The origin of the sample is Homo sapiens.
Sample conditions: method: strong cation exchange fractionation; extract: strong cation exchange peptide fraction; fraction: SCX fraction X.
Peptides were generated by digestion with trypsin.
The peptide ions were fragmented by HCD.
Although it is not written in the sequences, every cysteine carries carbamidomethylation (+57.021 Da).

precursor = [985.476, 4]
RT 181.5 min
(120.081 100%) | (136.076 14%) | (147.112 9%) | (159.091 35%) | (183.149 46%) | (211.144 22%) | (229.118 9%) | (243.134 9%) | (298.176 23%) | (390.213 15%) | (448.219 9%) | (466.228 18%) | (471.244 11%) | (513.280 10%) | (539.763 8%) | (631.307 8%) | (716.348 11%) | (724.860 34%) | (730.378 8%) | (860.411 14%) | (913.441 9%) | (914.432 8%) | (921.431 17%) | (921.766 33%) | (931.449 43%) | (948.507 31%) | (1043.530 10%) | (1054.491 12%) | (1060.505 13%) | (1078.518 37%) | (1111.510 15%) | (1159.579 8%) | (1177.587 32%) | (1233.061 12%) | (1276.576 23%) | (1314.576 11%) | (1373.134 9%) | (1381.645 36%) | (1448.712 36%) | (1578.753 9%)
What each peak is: {"147.112": "y1", "390.213": "y3", "948.507": "y7", "1448.712": "y12", "724.860": "y12^2+", "1054.491": "y18^2+", "1111.510": "y19^2+", "1233.061": "y21^2+", "1276.576": "y22^2+", "1381.645": "y24^2+", "921.431": "y24^3+", "448.219": "b4", "860.411": "b8", "931.449": "b9", "1078.518": "b10", "1177.587": "b11", "716.348": "y12-NH3^2+", "1373.134": "y24-NH3^2+", "913.441": "b9-H2O", "914.432": "b9-NH3", "1060.505": "b10-H2O", "1159.579": "b11-H2O", "183.149": "int. PI-CO", "211.144": "int. PI", "243.134": "int. LE", "298.176": "int. PIS", "631.307": "int. PDTVAF", "120.081": "imm. F", "136.076": "imm. Y", "159.091": "imm. W", "921.766": "y24^3+ isotope"}
Sequence: IGYNPDTVAFVPISGWNGDNMLEPSANMPWFKGWK - 90%
PTMs: none | Molecular formula: C183H260N44O50S2 | Monoisotopic mass: 3937.8596 Da | Bonds covered: 13 of 34